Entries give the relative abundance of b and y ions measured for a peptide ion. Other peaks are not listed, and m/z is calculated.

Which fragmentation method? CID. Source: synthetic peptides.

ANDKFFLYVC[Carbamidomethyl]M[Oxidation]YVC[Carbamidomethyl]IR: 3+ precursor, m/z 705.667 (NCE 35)
215.108 / 1 = b4^2+; 224.620 / 1 = y3^2+; 274.155 / 1 = y4^2+; 288.203 / 5 = y2; 301.114 / 1 = b3; 355.686 / 2 = y5^2+
362.177 / 1 = b6^2+; 418.719 / 2 = b7^2+; 429.204 / 8 = y6^2+; 429.209 / 8 = b4; 448.234 / 34 = y3; 500.250 / 9 = b8^2+
509.219 / 28 = y7^2+; 547.302 / 17 = y4; 549.785 / 11 = b9^2+; 558.754 / 19 = y8^2+; 576.278 / 7 = b5; 629.800 / 19 = b10^2+
640.285 / 45 = y9^2+; 696.827 / 100 = y10^2+; 710.365 / 7 = y5; 723.346 / 8 = b6; 770.361 / 12 = y11^2+; 784.849 / 13 = b12^2+
836.430 / 28 = b7; 843.896 / 6 = y12^2+; 857.401 / 14 = y6; 907.943 / 7 = y13^2+; 914.399 / 11 = b14^2+; 965.457 / 2 = y14^2+
970.941 / 12 = b15^2+; 999.493 / 23 = b8; 1017.431 / 27 = y7; 1022.478 / 3 = y15^2+; 1098.562 / 14 = b9; 1116.500 / 9 = y8
1258.593 / 2 = b10; 1279.563 / 2 = y9; 1392.647 / 1 = y10

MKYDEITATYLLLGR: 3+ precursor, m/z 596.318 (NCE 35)
173.116 / 1 = y3^2+; 175.119 / 3 = y1; 212.107 / 1 = b3^2+; 229.658 / 1 = y4^2+; 232.140 / 46 = y2; 260.143 / 4 = b2
286.200 / 3 = y5^2+; 334.141 / 1 = b5^2+; 345.224 / 64 = y3; 367.732 / 6 = y6^2+; 390.683 / 2 = b6^2+; 418.255 / 7 = y7^2+
423.206 / 2 = b3; 441.207 / 6 = b7^2+; 453.774 / 4 = y8^2+; 458.309 / 73 = y4; 476.726 / 6 = b8^2+; 504.298 / 6 = y9^2+
527.250 / 17 = b9^2+; 538.233 / 6 = b4; 571.393 / 57 = y5; 608.781 / 16 = b10^2+; 625.361 / 1 = y11^2+; 665.323 / 55 = b11^2+
667.276 / 6 = b5; 721.865 / 69 = b12^2+; 734.456 / 23 = y6; 764.406 / 11 = y13^2+; 778.407 / 100 = b13^2+; 780.360 / 17 = b6
806.918 / 23 = b14^2+; 828.454 / 1 = y14^2+; 835.504 / 11 = y7; 881.407 / 8 = b7; 906.541 / 3 = y8; 952.444 / 6 = b8
1007.588 / 2 = y9; 1053.492 / 5 = b9; 1120.672 / 1 = y10; 1216.555 / 8 = b10; 1249.715 / 1 = y11; 1329.640 / 5 = b11
1442.724 / 4 = b12

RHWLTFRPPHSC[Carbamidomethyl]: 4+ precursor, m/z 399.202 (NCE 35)
147.587 / 9 = b2^2+; 179.048 / 20 = y1; 198.448 / 1 = b4^3+; 202.073 / 2 = y3^2+; 232.131 / 3 = b5^3+; 240.627 / 24 = b3^2+
266.081 / 29 = y2; 281.154 / 1 = b6^3+; 294.167 / 41 = b2; 297.169 / 19 = b4^2+; 299.126 / 2 = y5^2+; 333.187 / 28 = b7^3+
334.492 / 6 = y8^3+; 347.693 / 4 = b5^2+; 365.538 / 25 = b8^3+; 372.187 / 5 = y9^3+; 377.177 / 7 = y6^2+; 397.889 / 1 = b9^3+
403.139 / 1 = y3; 421.227 / 3 = b6^2+; 434.213 / 72 = y10^3+; 443.576 / 62 = b10^3+; 450.711 / 7 = y7^2+; 472.586 / 90 = b11^3+
479.900 / 29 = y11^3+; 480.247 / 29 = b3; 499.278 / 12 = b7^2+; 500.192 / 6 = y4; 501.235 / 100 = y8^2+; 547.804 / 3 = b8^2+
557.777 / 48 = y9^2+; 593.331 / 3 = b4; 596.330 / 12 = b9^2+; 597.245 / 13 = y5; 650.816 / 7 = y10^2+; 664.860 / 9 = b10^2+
694.378 / 1 = b5; 708.376 / 2 = b11^2+; 719.346 / 1 = y11^2+; 753.346 / 1 = y6; 841.447 / 1 = b6; 900.414 / 1 = y7
997.548 / 1 = b7; 1001.462 / 1 = y8; 1094.601 / 1 = b8; 1114.546 / 1 = y9

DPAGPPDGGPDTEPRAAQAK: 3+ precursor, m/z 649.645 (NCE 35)
213.087 / 3 = b2; 218.150 / 1 = y2; 284.124 / 8 = b3; 341.146 / 15 = b4; 346.208 / 1 = y3; 371.222 / 6 = y7^2+
417.246 / 1 = y4; 435.743 / 1 = y8^2+; 438.198 / 2 = b5; 486.267 / 11 = y9^2+; 488.283 / 1 = y5; 535.251 / 1 = b6
592.307 / 2 = y11^2+; 620.818 / 2 = y12^2+; 706.842 / 4 = y14^2+; 707.299 / 4 = b8; 741.437 / 3 = y7; 755.368 / 23 = y15^2+
764.321 / 1 = b9; 801.363 / 1 = b17^2+; 803.895 / 100 = y16^2+; 832.405 / 63 = y17^2+; 861.374 / 1 = b10; 865.392 / 1 = b18^2+
867.924 / 15 = y18^2+; 870.479 / 1 = y8; 900.911 / 1 = b19^2+; 916.450 / 1 = y19^2+; 971.527 / 2 = y9; 976.401 / 3 = b11
1077.448 / 1 = b12; 1086.554 / 1 = y10; 1183.607 / 1 = y11; 1206.491 / 1 = b13; 1240.628 / 1 = y12; 1297.650 / 1 = y13
1412.676 / 1 = y14

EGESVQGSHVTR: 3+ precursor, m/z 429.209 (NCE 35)
138.587 / 1 = y2^2+; 175.119 / 1 = y1; 187.071 / 1 = b2; 188.121 / 1 = y3^2+; 256.651 / 2 = y4^2+; 276.167 / 1 = y2
300.167 / 3 = y5^2+; 316.114 / 1 = b3; 328.677 / 43 = y6^2+; 375.235 / 1 = y3; 392.707 / 100 = y7^2+; 403.146 / 1 = b4
442.241 / 15 = y8^2+; 456.196 / 3 = b9^2+; 485.757 / 19 = y9^2+; 502.214 / 1 = b5; 505.731 / 1 = b10^2+; 512.294 / 1 = y4
550.278 / 3 = y10^2+; 556.254 / 1 = b11^2+; 578.789 / 1 = y11^2+; 599.326 / 1 = y5; 630.273 / 1 = b6; 656.347 / 1 = y6
774.326 / 1 = b8; 784.406 / 1 = y7; 911.385 / 1 = b9; 970.506 / 1 = y9; 1010.454 / 1 = b10

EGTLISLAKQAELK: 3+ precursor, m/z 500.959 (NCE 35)
147.113 / 1 = y1; 187.071 / 1 = b2; 230.642 / 1 = y4^2+; 260.197 / 3 = y2; 288.119 / 1 = b3; 294.671 / 1 = y5^2+
358.719 / 3 = y6^2+; 389.239 / 3 = y3; 394.237 / 6 = y7^2+; 401.203 / 1 = b4; 450.779 / 7 = y8^2+; 457.271 / 1 = b9^2+
460.277 / 4 = y4; 494.295 / 100 = y9^2+; 514.287 / 1 = b5; 521.301 / 1 = b10^2+; 550.837 / 57 = y10^2+; 556.819 / 1 = b11^2+
588.335 / 15 = y5; 601.319 / 1 = b6; 607.379 / 10 = y11^2+; 621.340 / 1 = b12^2+; 657.903 / 5 = y12^2+; 677.882 / 1 = b13^2+
686.414 / 1 = y13^2+; 714.403 / 1 = b7; 716.430 / 1 = y6; 785.440 / 1 = b8; 787.467 / 1 = y7; 913.535 / 1 = b9

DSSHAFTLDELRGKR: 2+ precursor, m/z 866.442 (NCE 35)
303.214 / 1 = y2; 360.235 / 2 = y3; 427.157 / 2 = b4; 437.249 / 1 = y7^2+; 498.194 / 5 = b5; 516.336 / 1 = y4
544.315 / 1 = y9^2+; 552.236 / 1 = b10^2+; 617.849 / 1 = y10^2+; 629.421 / 5 = y5; 645.263 / 4 = b6; 653.367 / 2 = y11^2+
686.828 / 1 = b12^2+; 715.339 / 1 = b13^2+; 721.897 / 4 = y12^2+; 746.310 / 2 = b7; 758.463 / 28 = y6; 765.413 / 4 = y13^2+
779.386 / 3 = b14^2+; 808.929 / 100 = y14^2+; 859.394 / 1 = b8; 873.490 / 1 = y7; 974.421 / 18 = b9; 986.574 / 1 = y8
1087.622 / 1 = y9; 1103.464 / 3 = b10; 1216.548 / 1 = b11; 1234.690 / 1 = y10; 1305.727 / 1 = y11; 1372.649 / 2 = b12
1429.671 / 1 = b13; 1442.786 / 4 = y12; 1557.766 / 12 = b14

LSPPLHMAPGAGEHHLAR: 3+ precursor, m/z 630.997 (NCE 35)
175.119 / 1 = y1; 180.124 / 1 = y3^2+; 201.123 / 3 = b2; 246.156 / 4 = y2; 248.653 / 3 = y4^2+; 298.176 / 1 = b3
317.183 / 16 = y5^2+; 323.190 / 1 = b6^2+; 359.240 / 10 = y3; 381.704 / 1 = y6^2+; 395.229 / 1 = b4; 410.215 / 8 = y7^2+
424.228 / 1 = b8^2+; 445.733 / 6 = y8^2+; 474.244 / 6 = y9^2+; 496.299 / 26 = y4; 501.265 / 1 = b10^2+; 508.313 / 2 = b5
522.770 / 42 = y10^2+; 536.784 / 1 = b11^2+; 558.289 / 56 = y11^2+; 623.809 / 14 = y12^2+; 633.358 / 6 = y5; 645.372 / 2 = b6
692.339 / 24 = y13^2+; 748.881 / 8 = y14^2+; 762.401 / 3 = y6; 766.875 / 2 = b15^2+; 776.412 / 3 = b7; 797.407 / 71 = y15^2+
819.422 / 7 = y7; 823.417 / 4 = b16^2+; 845.933 / 100 = y16^2+; 847.449 / 4 = b8; 858.936 / 7 = b17^2+; 889.449 / 3 = y17^2+
890.459 / 4 = y8; 944.502 / 1 = b9; 947.481 / 3 = y9; 1001.524 / 1 = b10; 1044.533 / 5 = y10; 1072.561 / 1 = b11
1115.570 / 2 = y11; 1129.582 / 1 = b12; 1246.611 / 1 = y12; 1258.625 / 1 = b13; 1395.684 / 1 = b14; 1593.807 / 1 = y15

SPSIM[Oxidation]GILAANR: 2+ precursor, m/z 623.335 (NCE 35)
175.119 / 2 = y1; 185.092 / 5 = b2; 272.124 / 12 = b3; 289.162 / 16 = y2; 329.206 / 1 = y6^2+; 360.199 / 32 = y3
385.208 / 9 = b4; 431.234 / 79 = y8^2+; 431.236 / 79 = y4; 487.776 / 9 = y9^2+; 531.292 / 20 = y10^2+; 532.244 / 28 = b5
544.320 / 73 = y5; 579.819 / 23 = y11^2+; 589.265 / 6 = b6; 657.404 / 12 = y6; 702.349 / 32 = b7; 714.426 / 72 = y7
815.433 / 21 = b8; 861.461 / 100 = y8; 886.470 / 26 = b9; 957.507 / 15 = b10; 974.545 / 11 = y9; 1061.577 / 20 = y10
1071.550 / 4 = b11